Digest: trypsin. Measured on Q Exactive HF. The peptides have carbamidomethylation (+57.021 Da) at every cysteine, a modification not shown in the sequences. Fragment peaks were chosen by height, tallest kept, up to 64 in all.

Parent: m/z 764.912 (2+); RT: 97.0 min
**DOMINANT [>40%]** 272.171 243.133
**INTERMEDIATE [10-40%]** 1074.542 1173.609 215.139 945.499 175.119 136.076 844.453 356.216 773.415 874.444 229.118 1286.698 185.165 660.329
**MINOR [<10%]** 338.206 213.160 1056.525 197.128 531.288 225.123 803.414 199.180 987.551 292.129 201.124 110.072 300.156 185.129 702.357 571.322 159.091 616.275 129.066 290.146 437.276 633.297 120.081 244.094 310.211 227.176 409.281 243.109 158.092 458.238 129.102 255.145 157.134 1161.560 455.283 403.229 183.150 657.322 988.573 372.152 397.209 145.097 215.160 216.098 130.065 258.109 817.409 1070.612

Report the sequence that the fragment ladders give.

Precursor m/z = 764.912, charge = 2+, neutral mass = 1527.809 Da.

y series (read from the C-terminus; start 19.018, water plus a proton):
y1 175.119: +156.101 = R
y2 290.146: +115.027 = D
y3 403.229: +113.083 = L/I
y4 531.288: +128.059 = Q
y5 660.329: +129.041 = E
y6 773.415: +113.086 = L/I
y7 844.453: +71.038 = A
y8 945.499: +101.046 = T
y9 1074.542: +129.043 = E
y10 1173.609: +99.067 = V
y11 1286.698: +113.089 = L/I
What is left from the last y ion to MH+: 242.12 = a mass that would fit E + L/I, or K + N, or N + Q

b series from the N-terminal end, starting value H+ (1.007):
b2 243.133: +242.126 = a mass that would fit E + L/I, or K + N
b3 356.216: +113.083 = L/I
b4 455.283: +99.067 = V

Putting the steps together: <242.126>LVETALEQLDR. This is not a full sequence. L = Leu or Ile.

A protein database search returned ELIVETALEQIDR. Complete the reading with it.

242.126 = EL (calculated 242.127)
The whole peptide comes to 1527.814 Da, against 1527.809 measured.

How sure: confident, 99%
Peak labels:
y1	175.119
y2	290.146
y3	403.229
y4	531.288
y5	660.329
y6	773.415
y7	844.453
y8	945.499
y9	1074.542
y10	1173.609
y11	1286.698
b2	243.133
b3	356.216
b4	455.283
y1-NH3	158.092
y9-H2O	1056.525
b2-H2O	225.123
b3-H2O	338.206
b4-H2O	437.276
a2	215.139
int AL-CO	157.134
int AL	185.129
int IV-CO	185.165
int LI-CO	199.180
int VE-CO	201.124
int IV	213.160
int LI	227.176
int VE	229.118
int EQ	258.109